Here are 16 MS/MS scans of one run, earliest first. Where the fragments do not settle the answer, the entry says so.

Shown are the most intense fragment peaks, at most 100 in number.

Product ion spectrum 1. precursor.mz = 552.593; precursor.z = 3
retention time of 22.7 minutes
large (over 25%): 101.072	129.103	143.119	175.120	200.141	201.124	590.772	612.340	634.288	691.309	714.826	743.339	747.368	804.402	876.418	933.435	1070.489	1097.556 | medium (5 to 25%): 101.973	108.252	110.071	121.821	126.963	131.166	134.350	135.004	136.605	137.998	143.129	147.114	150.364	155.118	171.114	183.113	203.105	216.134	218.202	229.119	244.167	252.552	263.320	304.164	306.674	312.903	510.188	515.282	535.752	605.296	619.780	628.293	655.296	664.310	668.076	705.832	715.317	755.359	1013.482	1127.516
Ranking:
- AVTEQGHE(cam)LSNEER	20%
- AVTEQGH(cam)ELSNEER	15%
The doubt is over which residue is modified.
Fragment matches (first sequence): [(101.072, "immonium Q"), (110.071, "immonium H"), (143.119, "a(2)"), (171.114, "b(2)"), (175.120, "y(1)"), (244.167, "a(3)"), (304.164, "y(2)"), (535.752, "y(8)(2+)"), (619.780, "y(10)-17(2+)"), (628.293, "y(10)(2+)"), (634.288, "y(5)"), (743.339, "y(12)(2+)"), (747.368, "y(6)"), (933.435, "y(7)"), (1070.489, "y(8)"), (1127.516, "y(9)")]

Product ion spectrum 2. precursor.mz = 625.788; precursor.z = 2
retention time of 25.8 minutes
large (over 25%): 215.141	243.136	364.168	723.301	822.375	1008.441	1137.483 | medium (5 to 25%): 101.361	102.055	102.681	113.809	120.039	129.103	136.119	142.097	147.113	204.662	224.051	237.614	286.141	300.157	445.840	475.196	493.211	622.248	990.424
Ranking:
- LEGEVTEEC(cam)GK	99%
Fragment matches: [(102.055, "immonium E"), (129.103, "y(1)-18"), (147.113, "y(1)"), (215.141, "a(2)"), (243.136, "b(2)"), (286.141, "internal GEV"), (300.157, "b(3)"), (364.168, "y(3)"), (475.196, "y(4)-18"), (493.211, "y(4)"), (622.248, "y(5)"), (723.301, "y(6)"), (822.375, "y(7)"), (990.424, "y(9)-18"), (1008.441, "y(9)"), (1137.483, "y(10)")]

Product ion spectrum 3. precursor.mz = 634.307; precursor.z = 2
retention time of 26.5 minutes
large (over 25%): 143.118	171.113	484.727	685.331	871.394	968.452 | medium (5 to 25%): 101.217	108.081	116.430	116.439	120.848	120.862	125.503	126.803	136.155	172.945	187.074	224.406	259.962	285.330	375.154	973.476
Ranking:
- AVEPGEGPRPGSD	90%
Fragment matches: [(143.118, "a(2)"), (171.113, "b(2)"), (187.074, "internal GE"), (375.154, "y(4)"), (484.727, "y(10)(2+)"), (685.331, "y(7)"), (871.394, "y(9)"), (968.452, "y(10)"), (973.476, "b(10)-17")]

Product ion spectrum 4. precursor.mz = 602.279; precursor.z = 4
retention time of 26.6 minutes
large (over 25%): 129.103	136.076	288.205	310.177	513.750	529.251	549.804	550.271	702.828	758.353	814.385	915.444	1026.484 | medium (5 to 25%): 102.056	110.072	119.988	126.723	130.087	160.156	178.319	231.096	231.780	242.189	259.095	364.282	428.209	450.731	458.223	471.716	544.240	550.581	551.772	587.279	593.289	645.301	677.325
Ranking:
- LKEEEEPM(ox)DTSSVTHTEHYK	90%
Fragment matches: [(102.056, "immonium E"), (110.072, "immonium H"), (129.103, "y(1)-18"), (130.087, "y(1)-17"), (136.076, "immonium Y"), (242.189, "b(2)"), (310.177, "y(2)"), (428.209, "b(7)(2+)"), (458.223, "y(7)(2+)"), (645.301, "y(11)(2+)"), (677.325, "y(5)"), (702.828, "y(12)(2+)"), (758.353, "b(6)"), (814.385, "y(6)"), (915.444, "y(7)")]

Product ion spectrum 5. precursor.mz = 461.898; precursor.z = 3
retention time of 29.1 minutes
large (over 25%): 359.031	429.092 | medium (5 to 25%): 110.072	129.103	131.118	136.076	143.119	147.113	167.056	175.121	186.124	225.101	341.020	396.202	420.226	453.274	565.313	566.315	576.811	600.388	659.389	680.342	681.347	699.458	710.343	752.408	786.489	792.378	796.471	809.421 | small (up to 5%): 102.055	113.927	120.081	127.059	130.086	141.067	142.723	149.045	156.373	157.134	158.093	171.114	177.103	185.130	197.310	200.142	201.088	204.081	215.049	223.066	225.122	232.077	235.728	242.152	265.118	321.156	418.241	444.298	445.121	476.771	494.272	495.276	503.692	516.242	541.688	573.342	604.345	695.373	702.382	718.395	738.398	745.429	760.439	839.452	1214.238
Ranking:
- AC(cam)AELHQ(deam)NVNVK	80%
Fragment matches: [(102.055, "immonium E"), (110.072, "immonium H"), (129.103, "y(1)-18"), (130.086, "y(1)-17"), (147.113, "y(1)"), (204.081, "a(2)"), (232.077, "b(2)"), (420.226, "y(7)(2+)"), (476.771, "y(8)(2+)"), (573.342, "y(5)"), (576.811, "y(10)(2+)"), (702.382, "y(6)"), (839.452, "y(7)")]

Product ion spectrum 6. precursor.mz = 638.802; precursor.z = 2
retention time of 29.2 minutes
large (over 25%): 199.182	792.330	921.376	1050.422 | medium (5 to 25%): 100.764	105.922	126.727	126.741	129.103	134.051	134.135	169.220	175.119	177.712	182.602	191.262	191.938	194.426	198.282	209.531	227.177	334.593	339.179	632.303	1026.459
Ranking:
- LIEEC(cam)EQAER	99%
Fragment matches: [(175.119, "y(1)"), (199.182, "a(2)"), (227.177, "b(2)"), (632.303, "y(5)"), (792.330, "y(6)"), (921.376, "y(7)"), (1050.422, "y(8)")]

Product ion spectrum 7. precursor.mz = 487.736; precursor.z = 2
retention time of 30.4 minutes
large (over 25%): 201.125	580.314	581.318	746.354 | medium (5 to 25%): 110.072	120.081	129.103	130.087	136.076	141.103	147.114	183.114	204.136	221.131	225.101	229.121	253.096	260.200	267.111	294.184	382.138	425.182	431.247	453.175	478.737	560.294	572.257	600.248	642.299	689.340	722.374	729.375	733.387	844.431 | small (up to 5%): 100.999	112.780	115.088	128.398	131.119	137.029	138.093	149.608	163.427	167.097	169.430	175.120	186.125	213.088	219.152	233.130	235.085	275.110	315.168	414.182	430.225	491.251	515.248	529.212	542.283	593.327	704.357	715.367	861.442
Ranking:
- DHQ(deam)FLEGK	98%
Fragment matches: [(110.072, "immonium H"), (120.081, "immonium F"), (129.103, "y(1)-18"), (130.087, "y(1)-17"), (147.114, "y(1)"), (186.125, "y(2)-18"), (204.136, "y(2)"), (225.101, "a(2)"), (235.085, "b(2)-18"), (253.096, "b(2)"), (315.168, "y(3)-18"), (382.138, "b(3)"), (430.225, "y(7)(2+)"), (478.737, "prec-18(2+)"), (529.212, "b(4)"), (593.327, "y(5)"), (642.299, "b(5)"), (704.357, "y(6)-18"), (722.374, "y(6)")]

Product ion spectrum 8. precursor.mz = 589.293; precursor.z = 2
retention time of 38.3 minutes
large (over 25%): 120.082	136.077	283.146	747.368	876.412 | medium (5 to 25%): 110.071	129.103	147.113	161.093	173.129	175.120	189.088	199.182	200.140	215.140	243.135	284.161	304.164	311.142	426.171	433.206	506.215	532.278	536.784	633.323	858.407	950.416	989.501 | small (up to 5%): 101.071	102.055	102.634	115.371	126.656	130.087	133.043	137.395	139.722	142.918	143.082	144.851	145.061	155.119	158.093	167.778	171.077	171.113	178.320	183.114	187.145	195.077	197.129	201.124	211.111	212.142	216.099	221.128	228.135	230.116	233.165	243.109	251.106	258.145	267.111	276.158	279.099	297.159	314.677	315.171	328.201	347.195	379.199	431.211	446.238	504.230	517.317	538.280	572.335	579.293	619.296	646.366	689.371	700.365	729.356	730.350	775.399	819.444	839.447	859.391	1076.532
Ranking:
- TSLENTVEER	99%
Fragment matches: [(102.055, "immonium E"), (158.093, "y(1)-17"), (161.093, "a(2)"), (171.077, "b(2)-18"), (175.120, "y(1)"), (189.088, "b(2)"), (284.161, "b(3)-18"), (297.159, "internal NTV-18"), (304.164, "y(2)"), (315.171, "internal NTV"), (433.206, "y(3)"), (532.278, "y(4)"), (633.323, "y(5)"), (729.356, "y(6)-18"), (730.350, "y(6)-17"), (747.368, "y(6)"), (858.407, "y(7)-18"), (859.391, "y(7)-17"), (876.412, "y(7)"), (989.501, "y(8)"), (1076.532, "y(9)")]

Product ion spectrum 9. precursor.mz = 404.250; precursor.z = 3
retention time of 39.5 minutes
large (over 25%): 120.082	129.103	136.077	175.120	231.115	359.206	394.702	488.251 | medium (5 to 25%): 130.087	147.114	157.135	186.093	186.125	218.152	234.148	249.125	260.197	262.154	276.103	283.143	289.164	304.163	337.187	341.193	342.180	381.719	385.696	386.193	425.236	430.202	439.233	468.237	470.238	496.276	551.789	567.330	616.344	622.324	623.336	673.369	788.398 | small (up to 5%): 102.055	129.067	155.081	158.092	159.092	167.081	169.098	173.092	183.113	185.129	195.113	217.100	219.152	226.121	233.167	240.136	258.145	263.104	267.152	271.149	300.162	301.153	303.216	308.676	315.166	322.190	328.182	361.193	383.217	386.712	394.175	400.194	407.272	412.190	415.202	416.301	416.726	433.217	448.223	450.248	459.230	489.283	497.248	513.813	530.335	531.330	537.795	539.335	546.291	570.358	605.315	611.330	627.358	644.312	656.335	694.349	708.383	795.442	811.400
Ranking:
- AIRPQ(deam)IDLKR	80%
Fragment matches: [(157.135, "a(2)"), (158.092, "y(1)-17"), (175.120, "y(1)"), (185.129, "b(2)"), (303.216, "y(2)"), (416.301, "y(3)"), (513.813, "y(8)(2+)"), (531.330, "y(4)"), (539.335, "a(5)"), (567.330, "b(5)"), (570.358, "y(9)(2+)"), (795.442, "b(7)")]

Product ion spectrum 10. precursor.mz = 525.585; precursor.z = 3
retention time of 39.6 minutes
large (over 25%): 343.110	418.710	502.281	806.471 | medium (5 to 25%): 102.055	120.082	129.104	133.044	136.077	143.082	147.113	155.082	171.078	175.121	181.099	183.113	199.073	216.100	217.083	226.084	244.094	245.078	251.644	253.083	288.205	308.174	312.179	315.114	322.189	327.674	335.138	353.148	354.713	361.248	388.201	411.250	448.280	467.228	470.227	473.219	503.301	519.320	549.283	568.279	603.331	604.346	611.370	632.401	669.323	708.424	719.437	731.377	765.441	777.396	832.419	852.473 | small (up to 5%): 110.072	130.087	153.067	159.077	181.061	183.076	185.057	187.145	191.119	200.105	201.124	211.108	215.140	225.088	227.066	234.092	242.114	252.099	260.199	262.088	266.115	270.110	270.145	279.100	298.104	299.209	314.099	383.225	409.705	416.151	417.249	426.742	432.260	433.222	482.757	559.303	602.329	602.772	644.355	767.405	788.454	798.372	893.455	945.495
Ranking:
- LGHPGSLDETTYER	85%
Fragment matches: [(102.055, "immonium E"), (110.072, "immonium H"), (136.077, "immonium Y"), (175.121, "y(1)"), (308.174, "b(3)"), (467.228, "y(3)"), (549.283, "b(6)"), (568.279, "y(4)"), (644.355, "b(7)-18"), (669.323, "y(5)"), (777.396, "b(8)"), (798.372, "y(6)")]

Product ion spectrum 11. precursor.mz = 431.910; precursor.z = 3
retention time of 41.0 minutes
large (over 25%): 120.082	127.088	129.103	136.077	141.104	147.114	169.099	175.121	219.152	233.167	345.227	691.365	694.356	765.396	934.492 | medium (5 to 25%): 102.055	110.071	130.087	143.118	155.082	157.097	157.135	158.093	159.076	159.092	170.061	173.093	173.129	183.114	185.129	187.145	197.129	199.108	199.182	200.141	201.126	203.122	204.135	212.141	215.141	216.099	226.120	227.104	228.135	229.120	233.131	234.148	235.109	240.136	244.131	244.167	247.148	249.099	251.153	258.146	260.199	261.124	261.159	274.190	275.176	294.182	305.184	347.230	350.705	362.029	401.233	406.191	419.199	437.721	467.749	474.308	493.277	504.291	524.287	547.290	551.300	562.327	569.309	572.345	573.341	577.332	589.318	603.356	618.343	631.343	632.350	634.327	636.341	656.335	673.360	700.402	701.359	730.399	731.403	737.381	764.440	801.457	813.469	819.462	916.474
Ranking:
- VFIDKQ(deam)TNLSK	95%
Fragment matches: [(120.082, "immonium F"), (129.103, "y(1)-18"), (130.087, "y(1)-17"), (147.114, "y(1)"), (219.152, "a(2)"), (234.148, "y(2)"), (247.148, "b(2)"), (347.230, "y(3)"), (401.233, "y(7)-18(2+)"), (467.749, "y(8)(2+)"), (524.287, "y(9)(2+)"), (562.327, "y(5)"), (589.318, "y(10)-17(2+)"), (603.356, "b(5)"), (673.360, "y(6)-18"), (691.365, "y(6)"), (801.457, "y(7)-18"), (819.462, "y(7)"), (916.474, "y(8)-18"), (934.492, "y(8)")]

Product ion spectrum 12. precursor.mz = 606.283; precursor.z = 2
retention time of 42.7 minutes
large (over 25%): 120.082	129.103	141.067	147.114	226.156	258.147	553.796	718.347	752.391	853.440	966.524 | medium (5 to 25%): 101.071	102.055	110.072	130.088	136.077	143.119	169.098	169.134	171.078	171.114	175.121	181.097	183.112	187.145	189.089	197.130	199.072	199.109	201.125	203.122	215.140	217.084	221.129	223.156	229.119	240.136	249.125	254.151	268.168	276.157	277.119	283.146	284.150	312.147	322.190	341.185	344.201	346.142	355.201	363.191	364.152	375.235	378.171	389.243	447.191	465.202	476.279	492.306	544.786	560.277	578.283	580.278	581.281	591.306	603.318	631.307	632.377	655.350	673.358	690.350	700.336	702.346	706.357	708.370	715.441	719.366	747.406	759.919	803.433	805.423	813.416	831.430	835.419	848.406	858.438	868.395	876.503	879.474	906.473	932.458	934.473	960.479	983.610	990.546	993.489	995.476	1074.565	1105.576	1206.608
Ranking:
- SEFEQN(deam)LSEK	95%
Fragment matches: [(101.071, "immonium Q"), (102.055, "immonium E"), (120.082, "immonium F"), (129.103, "y(1)-18"), (130.088, "y(1)-17"), (147.114, "y(1)"), (189.089, "a(2)"), (199.072, "b(2)-18"), (217.084, "b(2)"), (258.147, "y(2)-18"), (276.157, "y(2)"), (346.142, "b(3)-18"), (363.191, "y(3)"), (364.152, "b(3)"), (476.279, "y(4)"), (591.306, "y(5)"), (702.346, "y(6)-17"), (719.366, "y(6)"), (848.406, "y(7)"), (995.476, "y(8)")]

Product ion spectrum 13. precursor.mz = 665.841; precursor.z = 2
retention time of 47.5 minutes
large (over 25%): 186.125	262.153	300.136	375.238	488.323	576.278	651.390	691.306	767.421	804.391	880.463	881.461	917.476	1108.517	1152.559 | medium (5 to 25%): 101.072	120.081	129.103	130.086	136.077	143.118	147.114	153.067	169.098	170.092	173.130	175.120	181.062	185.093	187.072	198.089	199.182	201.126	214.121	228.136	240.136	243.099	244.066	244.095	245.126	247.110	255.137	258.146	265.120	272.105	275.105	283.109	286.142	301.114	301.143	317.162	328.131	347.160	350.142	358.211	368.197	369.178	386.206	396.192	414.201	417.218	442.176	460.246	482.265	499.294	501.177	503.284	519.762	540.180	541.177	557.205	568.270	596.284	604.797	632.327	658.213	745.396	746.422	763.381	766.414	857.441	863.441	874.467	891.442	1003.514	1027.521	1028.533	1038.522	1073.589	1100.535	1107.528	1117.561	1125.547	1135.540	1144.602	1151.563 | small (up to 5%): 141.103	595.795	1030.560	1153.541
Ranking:
- GEGGILIN(deam)SQGER	98%
Fragment matches: [(101.072, "immonium Q"), (175.120, "y(1)"), (187.072, "b(2)"), (228.136, "internal GGI"), (244.095, "b(3)"), (283.109, "b(4)-18"), (301.114, "b(4)"), (386.206, "a(5)"), (396.192, "b(5)-18"), (414.201, "b(5)"), (576.278, "y(5)"), (691.306, "y(6)"), (804.391, "y(7)"), (917.476, "y(8)"), (1027.521, "b(11)"), (1030.560, "y(9)"), (1144.602, "y(11)")]

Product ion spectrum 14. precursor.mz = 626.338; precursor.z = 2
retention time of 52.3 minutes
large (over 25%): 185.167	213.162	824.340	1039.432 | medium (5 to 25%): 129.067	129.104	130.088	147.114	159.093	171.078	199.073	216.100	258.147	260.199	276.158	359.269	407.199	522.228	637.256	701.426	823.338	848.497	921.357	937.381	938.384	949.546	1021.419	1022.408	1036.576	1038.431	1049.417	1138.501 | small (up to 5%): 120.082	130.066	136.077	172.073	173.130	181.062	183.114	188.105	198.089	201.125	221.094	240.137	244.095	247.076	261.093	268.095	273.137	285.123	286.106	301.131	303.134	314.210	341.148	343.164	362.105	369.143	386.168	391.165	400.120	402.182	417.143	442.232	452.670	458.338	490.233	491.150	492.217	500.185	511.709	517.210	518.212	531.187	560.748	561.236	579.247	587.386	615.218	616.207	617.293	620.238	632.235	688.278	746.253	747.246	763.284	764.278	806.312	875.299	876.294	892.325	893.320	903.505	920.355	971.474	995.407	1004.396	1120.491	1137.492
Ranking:
- TNSTFNQ(deam)VVLK	90%
- TNSTFN(deam)QVVLK	5%
The doubt is over which residue is modified.
Fragment matches (first sequence): [(120.082, "immonium F"), (129.104, "y(1)-18"), (130.088, "y(1)-17"), (147.114, "y(1)"), (188.105, "a(2)"), (198.089, "b(2)-18"), (199.073, "b(2)-17"), (216.100, "b(2)"), (260.199, "y(2)"), (285.123, "b(3)-18"), (286.106, "b(3)-17"), (303.134, "b(3)"), (359.269, "y(3)"), (386.168, "b(4)-18"), (458.338, "y(4)"), (587.386, "y(5)"), (701.426, "y(6)"), (848.497, "y(7)"), (949.546, "y(8)"), (1036.576, "y(9)")]

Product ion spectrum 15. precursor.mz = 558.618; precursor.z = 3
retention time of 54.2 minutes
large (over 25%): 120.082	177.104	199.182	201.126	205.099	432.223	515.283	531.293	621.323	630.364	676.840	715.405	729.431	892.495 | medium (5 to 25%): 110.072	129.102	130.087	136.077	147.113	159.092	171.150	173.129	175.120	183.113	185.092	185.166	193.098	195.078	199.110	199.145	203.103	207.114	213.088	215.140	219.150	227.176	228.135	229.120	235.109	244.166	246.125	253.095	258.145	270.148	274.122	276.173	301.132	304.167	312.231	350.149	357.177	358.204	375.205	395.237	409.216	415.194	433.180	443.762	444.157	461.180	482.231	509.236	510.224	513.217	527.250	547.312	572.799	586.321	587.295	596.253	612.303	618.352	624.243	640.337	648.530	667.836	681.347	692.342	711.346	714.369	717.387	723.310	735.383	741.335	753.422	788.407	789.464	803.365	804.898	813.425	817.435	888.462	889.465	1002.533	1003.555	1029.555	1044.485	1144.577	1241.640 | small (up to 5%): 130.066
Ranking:
- GFVEPDHYVVVGAQ(deam)R	90%
Fragment matches: [(110.072, "immonium H"), (120.082, "immonium F"), (136.077, "immonium Y"), (171.150, "internal VV-28"), (175.120, "y(1)"), (177.104, "a(2)"), (185.092, "internal PD-28"), (199.145, "internal VV"), (201.126, "internal VE-28"), (205.099, "b(2)"), (213.088, "internal PD"), (228.135, "internal VGA"), (229.120, "internal VE"), (253.095, "internal DH"), (276.173, "a(3)"), (301.132, "internal HY"), (304.167, "b(3)"), (350.149, "internal PDH"), (357.177, "internal VGAQ(deam)"), (375.205, "y(3)"), (432.223, "y(4)"), (513.217, "internal PDHY"), (515.283, "y(9)(2+)"), (531.293, "y(5)"), (572.799, "y(10)(2+)"), (621.323, "y(11)(2+)"), (630.364, "y(6)"), (676.840, "b(13)-18(2+)"), (729.431, "y(7)"), (735.383, "y(13)(2+)"), (892.495, "y(8)"), (1029.555, "y(9)"), (1044.485, "b(9)"), (1144.577, "y(10)"), (1241.640, "y(11)")]

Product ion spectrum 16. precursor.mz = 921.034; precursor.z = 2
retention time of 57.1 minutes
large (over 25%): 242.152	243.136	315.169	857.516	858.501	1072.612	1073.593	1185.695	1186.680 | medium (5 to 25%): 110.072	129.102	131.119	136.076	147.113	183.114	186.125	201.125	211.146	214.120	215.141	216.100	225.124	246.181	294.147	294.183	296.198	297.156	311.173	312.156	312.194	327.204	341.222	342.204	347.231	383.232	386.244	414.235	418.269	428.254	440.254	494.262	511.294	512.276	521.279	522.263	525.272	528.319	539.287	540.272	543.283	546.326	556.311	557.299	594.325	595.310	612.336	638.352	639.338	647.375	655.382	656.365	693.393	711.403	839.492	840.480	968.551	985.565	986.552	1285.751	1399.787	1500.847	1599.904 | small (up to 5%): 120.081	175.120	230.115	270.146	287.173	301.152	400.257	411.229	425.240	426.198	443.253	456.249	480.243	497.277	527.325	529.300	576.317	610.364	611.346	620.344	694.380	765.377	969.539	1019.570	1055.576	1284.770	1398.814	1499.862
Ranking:
- LQVTN(deam)VLSQPLTQATVK	25%
- LQ(deam)VTNVLSQPLTQATVK	15%
The doubt is over which residue is modified.
Fragment matches (first sequence): [(129.102, "y(1)-18"), (147.113, "y(1)"), (183.114, "internal VT-18"), (201.125, "internal VT"), (211.146, "internal PL"), (215.141, "internal LT"), (216.100, "internal SQ"), (225.124, "b(2)-17"), (230.115, "internal TQ"), (242.152, "b(2)"), (246.181, "y(2)"), (294.183, "internal PLT-18"), (301.152, "internal TQA"), (312.194, "internal PLT"), (341.222, "b(3)"), (347.231, "y(3)"), (400.257, "y(4)-18"), (414.235, "internal LTQA"), (418.269, "y(4)"), (425.240, "b(4)-17"), (428.254, "internal VLSQ"), (440.254, "internal QPLT"), (511.294, "internal PLTQA"), (528.319, "y(5)-18"), (529.300, "y(5)-17"), (539.287, "b(5)-18"), (540.272, "b(5)-17"), (546.326, "y(5)"), (557.299, "b(5)"), (612.336, "internal PLTQAT"), (638.352, "b(6)-18"), (639.338, "b(6)-17"), (647.375, "y(6)"), (656.365, "b(6)"), (839.492, "y(8)-18"), (840.480, "y(8)-17"), (857.516, "y(8)"), (968.551, "y(9)-17"), (985.565, "y(9)"), (1055.576, "y(10)-17"), (1072.612, "y(10)"), (1185.695, "y(11)"), (1284.770, "y(12)"), (1399.787, "y(13)"), (1500.847, "y(14)"), (1599.904, "y(15)")]

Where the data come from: The sample was obtained from Homo sapiens. The sample: strain: RKO; material: cell lysate; health: colorectal cancer; treatment: glyceraldehyde 3-phosphate. enzyme=trypsin. Spectra from Orbitrap Fusion Lumos, fragmentation method HCD.